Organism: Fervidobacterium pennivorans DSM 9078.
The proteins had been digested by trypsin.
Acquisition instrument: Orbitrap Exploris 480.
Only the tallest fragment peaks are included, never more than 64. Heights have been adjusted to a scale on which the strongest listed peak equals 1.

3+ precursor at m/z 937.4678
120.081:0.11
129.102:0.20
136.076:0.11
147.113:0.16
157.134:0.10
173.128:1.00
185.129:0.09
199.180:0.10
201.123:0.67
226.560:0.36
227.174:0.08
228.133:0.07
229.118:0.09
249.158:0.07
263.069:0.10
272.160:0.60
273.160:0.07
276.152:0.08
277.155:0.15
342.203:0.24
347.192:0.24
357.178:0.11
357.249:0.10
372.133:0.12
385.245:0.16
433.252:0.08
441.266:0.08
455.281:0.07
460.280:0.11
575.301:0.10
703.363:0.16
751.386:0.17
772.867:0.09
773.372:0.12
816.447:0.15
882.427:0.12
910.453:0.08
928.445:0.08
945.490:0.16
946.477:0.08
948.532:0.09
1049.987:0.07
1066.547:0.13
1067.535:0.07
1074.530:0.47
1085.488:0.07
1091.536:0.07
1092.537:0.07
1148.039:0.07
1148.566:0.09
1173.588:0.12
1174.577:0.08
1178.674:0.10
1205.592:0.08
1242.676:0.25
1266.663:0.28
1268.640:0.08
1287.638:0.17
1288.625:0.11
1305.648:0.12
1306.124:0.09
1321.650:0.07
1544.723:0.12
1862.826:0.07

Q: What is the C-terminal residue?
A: K (lysine).

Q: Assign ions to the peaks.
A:
120.081 → F immonium
129.102 → y1-H2O+
147.113 → y1+
157.134 → internal-AI-CO
173.128 → a2+
185.129 → internal-AI
201.123 → b2+
229.118 → internal-VE
272.160 → b3+
276.152 → y2+
347.192 → y3+
357.178 → internal-IQD
357.249 → a4+
372.133 → internal-NPC(+57.02)
385.245 → b4+
433.252 → internal-PVHV
460.280 → y4+
575.301 → y5+
703.363 → y6+
772.867 → y13++
773.372 → y13++ iso1
816.447 → y7+
928.445 → y8-NH3+
945.490 → y8+
948.532 → b9+
1049.987 → y18++
1074.530 → y9+
1148.039 → y20++
1173.588 → y10+
1266.663 → b12+
1287.638 → y11+
1305.648 → y23++
1544.723 → y13+

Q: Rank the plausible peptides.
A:
* TVAIMPVHVFGNPC(+57.02)NVEEIQDIAEK (99%)

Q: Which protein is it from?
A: PLP-dependent enzyme possibly involved in cell wall biogenesis (Ferpe_0116, H9U9T3), residues 121 to 145.

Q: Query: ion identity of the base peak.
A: You are looking at a2+ at m/z 173.128, which corresponds to the first 2 residues (TV), charge 1+, minus CO.